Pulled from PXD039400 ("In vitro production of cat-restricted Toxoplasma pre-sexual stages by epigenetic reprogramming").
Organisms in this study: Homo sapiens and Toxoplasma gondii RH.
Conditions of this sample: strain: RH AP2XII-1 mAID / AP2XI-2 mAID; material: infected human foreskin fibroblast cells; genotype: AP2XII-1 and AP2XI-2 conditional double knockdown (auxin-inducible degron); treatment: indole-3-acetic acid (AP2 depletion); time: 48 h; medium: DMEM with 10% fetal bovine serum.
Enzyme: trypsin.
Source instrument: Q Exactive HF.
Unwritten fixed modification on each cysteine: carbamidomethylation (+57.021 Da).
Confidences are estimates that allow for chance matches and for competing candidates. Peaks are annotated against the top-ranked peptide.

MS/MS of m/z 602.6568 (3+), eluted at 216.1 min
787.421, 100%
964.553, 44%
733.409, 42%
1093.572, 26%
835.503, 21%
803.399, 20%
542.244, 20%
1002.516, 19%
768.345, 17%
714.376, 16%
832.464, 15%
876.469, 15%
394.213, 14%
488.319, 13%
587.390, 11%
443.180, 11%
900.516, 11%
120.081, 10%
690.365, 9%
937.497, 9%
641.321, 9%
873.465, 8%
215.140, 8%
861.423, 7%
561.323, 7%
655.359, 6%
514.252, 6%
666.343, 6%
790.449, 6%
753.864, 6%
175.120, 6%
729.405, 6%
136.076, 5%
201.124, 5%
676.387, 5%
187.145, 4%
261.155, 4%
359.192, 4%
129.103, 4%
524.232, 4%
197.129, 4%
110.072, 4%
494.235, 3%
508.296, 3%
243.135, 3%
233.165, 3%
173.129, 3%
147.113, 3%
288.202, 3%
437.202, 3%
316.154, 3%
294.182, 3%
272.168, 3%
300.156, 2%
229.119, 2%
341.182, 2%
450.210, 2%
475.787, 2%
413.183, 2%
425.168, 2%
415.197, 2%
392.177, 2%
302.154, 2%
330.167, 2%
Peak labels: y1+ +K at 147.113; y3++ +VV at 173.129; y5+ +SE at 561.323; y6+ +E at 690.365; y7+ +P at 787.421; y7++ at 394.213; y8+ +L at 900.516; b4+ at 359.192; y1-H2O+ at 129.103; y12-NH3++ at 666.343; b4-H2O+ at 341.182; int VEA at 300.156; int PESE at 443.180; int PESEV at 542.244; imm(F) at 120.081
Ranked matches:
1) SSALVEAFTLPESEVVK: 0.90
Molecular formula: C81H132N18O28; Bond coverage: 7 of 16; Measured neutral mass: 1804.949 Da; Stretches of unproven order: S1-L4, V5-T9, S13-E14